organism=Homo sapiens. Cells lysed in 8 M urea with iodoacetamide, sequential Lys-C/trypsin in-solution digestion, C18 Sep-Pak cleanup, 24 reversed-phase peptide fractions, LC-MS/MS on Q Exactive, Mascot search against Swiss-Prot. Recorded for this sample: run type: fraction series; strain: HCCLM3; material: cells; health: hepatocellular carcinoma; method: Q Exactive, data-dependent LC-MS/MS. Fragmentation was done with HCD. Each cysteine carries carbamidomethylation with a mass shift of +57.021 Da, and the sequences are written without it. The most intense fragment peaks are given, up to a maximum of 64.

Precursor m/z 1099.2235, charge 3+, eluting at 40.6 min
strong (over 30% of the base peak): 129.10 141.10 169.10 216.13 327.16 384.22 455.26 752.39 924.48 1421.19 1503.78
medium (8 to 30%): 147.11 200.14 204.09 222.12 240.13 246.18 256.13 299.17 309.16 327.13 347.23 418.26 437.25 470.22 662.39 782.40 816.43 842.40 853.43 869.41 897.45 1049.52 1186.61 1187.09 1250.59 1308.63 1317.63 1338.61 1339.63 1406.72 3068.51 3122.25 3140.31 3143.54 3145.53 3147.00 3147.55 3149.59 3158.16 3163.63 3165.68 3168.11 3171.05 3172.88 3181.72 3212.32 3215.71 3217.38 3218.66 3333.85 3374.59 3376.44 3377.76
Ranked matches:
- APASKPETAAPNDANGTAKPPFLSGENPFATVK | 99%
Monoisotopic mass: 3294.6521 Da; From protein: BAR/IMD domain-containing adapter protein 2-like 1 (BAIAP2L1, Q9UHR4); Organism: Homo sapiens; Measured neutral mass: 3294.649 Da; Stretches of unproven order: A1-P2, P6-T8, P11-D13, A14-A18, P21-L23, S24-N27, P28-F29
Matched peaks: y(1)-H2O at 129.10, a(2) at 141.10, y(1) at 147.11, b(2) at 169.10, AK internal at 200.14, SK internal at 216.13, b(3)-H2O at 222.12, b(3) at 240.13, y(2) at 246.18, PAS internal at 256.13, a(4) at 299.17, b(4)-H2O at 309.16, PND internal at 327.13, b(4) at 327.16, y(3) at 347.23, PASK internal at 384.22, y(4) at 418.26, b(5)-H2O at 437.25, b(5) at 455.26, PETAA internal at 470.22, y(6) at 662.39, y(14)^2 at 752.39, b(8) at 782.40, y(15)^2 at 816.43, b(9) at 853.43, b(10) at 924.48, y(10) at 1049.52, y(23)^2 at 1186.61, b(25)-H2O^2 at 1187.09, b(13) at 1250.59, b(27)-H2O^2 at 1308.63, b(27)^2 at 1317.63, y(13) at 1406.72, y(28)^2 at 1421.19, y(14) at 1503.78